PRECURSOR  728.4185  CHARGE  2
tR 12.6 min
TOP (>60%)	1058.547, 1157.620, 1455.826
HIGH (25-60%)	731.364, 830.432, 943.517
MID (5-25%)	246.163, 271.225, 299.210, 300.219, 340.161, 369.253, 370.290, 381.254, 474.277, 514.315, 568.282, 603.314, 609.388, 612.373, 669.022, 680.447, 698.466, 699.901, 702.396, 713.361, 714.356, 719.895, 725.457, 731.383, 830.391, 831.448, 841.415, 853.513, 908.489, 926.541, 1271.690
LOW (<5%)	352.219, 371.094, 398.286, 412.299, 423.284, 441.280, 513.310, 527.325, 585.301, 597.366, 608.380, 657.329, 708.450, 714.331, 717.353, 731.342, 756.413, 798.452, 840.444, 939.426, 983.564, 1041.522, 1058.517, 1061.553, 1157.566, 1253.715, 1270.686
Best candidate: GKIVDLVQELDAR
Confidence: 0.99
Modified residues: none | Formula: C63H110N18O21 | Calculated mass: 1454.8093 Da | Precursor mass error: +9.0 ppm | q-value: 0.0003 | Observed mass: 1454.822 Da | Residues the ladder does not order: E9-R13
Ion assignments: y(5) at 603.31, y(6) at 731.36, y(7) at 830.43, y(8) at 943.52, y(9) at 1058.55, y(10) at 1157.62, y(11) at 1270.69, y(12)^2 at 699.90, b(3) at 299.21, b(5) at 513.31, b(7) at 725.46, b(8) at 853.51, y(5)-18 at 585.30, y(6)-18 at 713.36, y(6)-17 at 714.33, y(9)-17 at 1041.52, b(4)-17 at 381.25, b(6)-18 at 608.38, p-17^2 at 719.90

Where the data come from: Digested with trypsin.